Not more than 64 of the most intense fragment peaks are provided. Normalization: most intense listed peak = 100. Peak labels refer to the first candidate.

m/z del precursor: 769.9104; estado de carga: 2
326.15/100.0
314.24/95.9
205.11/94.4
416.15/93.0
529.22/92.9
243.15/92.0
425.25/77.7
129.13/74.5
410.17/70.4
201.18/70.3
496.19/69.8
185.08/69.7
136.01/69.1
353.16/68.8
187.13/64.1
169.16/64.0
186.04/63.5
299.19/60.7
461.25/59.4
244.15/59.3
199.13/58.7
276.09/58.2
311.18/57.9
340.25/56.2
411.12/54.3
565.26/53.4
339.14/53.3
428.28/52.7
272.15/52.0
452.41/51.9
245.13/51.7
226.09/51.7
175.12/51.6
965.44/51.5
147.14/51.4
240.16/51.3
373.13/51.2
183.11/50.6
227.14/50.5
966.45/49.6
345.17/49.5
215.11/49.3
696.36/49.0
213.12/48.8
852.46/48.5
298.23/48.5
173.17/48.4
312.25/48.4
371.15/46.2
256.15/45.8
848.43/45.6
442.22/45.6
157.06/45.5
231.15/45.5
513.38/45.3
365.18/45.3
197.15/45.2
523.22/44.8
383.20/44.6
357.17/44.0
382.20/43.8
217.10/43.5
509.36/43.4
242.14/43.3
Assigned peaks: y1+ at 175.12, y3+ at 416.15, y4+ at 529.22, y5+ at 696.36, y6+ at 852.46, y7+ at 965.44, b3+ at 314.24, y1-H2O+ at 157.06, b9-H3PO4++ at 513.38, immonium Y at 136.01
Best hit: QGKPYIRS[Phospho]LQLR (fairly confident)
Mods: phosphorylation on S8; Chemical formula: C65H112N21O20P; Calculated monoisotopic mass: 1537.8130 Da; Mass error: -4.4 ppm; Matched intensity: 17%; Measured neutral mass: 1537.806 Da; Order not shown by the fragments: Q1-K3, P4-Y5, Q10-L11

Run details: The sample comes from Rattus norvegicus. Conditions of this sample: strain: Sprague Dawley; material: ventral tegmental area tissue; extract: RIPA lysate, SDS-PAGE in-gel trypsin digest. These spectra were measured on Orbitrap Fusion Lumos. Fragments were measured at unit resolution, so match them within 0.5 m/z.